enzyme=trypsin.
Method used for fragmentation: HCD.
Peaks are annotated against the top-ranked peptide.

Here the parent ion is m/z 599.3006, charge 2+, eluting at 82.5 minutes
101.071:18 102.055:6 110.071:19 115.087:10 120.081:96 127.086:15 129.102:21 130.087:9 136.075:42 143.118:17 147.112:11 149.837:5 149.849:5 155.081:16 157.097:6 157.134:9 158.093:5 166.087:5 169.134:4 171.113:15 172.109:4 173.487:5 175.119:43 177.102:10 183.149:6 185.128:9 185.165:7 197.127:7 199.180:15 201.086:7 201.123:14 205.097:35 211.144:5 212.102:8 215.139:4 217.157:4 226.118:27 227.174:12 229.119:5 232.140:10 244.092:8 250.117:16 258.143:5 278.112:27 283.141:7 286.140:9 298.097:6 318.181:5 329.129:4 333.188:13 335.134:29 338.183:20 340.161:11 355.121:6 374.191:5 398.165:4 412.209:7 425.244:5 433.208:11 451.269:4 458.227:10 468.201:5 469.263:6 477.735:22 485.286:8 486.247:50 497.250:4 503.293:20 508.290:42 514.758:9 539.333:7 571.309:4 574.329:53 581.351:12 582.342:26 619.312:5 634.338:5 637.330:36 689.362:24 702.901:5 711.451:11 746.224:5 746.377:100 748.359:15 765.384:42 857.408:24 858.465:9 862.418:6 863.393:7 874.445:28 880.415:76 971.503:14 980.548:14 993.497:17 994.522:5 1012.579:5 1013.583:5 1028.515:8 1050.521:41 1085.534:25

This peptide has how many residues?
It contains 10 residues.

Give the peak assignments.
| m/z | ion |
|---|---|
| 175.119 | y1 +R |
| 338.183 | y2 +Y |
| 451.269 | y3 +I |
| 508.290 | y4 +G |
| 637.330 | y5 +E |
| 765.384 | y6 +Q |
| 880.415 | y7 +D |
| 993.497 | y8 +L |
| 497.250 | y8++ |
| 1050.521 | y9 +G |
| 205.097 | b2 +FG |
| 318.181 | b3 +L |
| 433.208 | b4 +D |
| 158.093 | y1-NH3 |
| 748.359 | y6-NH3 |
| 374.191 | y6-H2O++ |
| 863.393 | y7-NH3 |
| 177.102 | a2 |
| 286.140 | int GLD |
| 101.071 | immonium Q |
| 102.055 | immonium E |
| 120.081 | immonium F |
| 136.075 | immonium Y |

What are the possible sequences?
  FGLDQEGIYR: almost certain

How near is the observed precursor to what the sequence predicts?
Computed m/z 599.2986, giving +3.4 ppm error.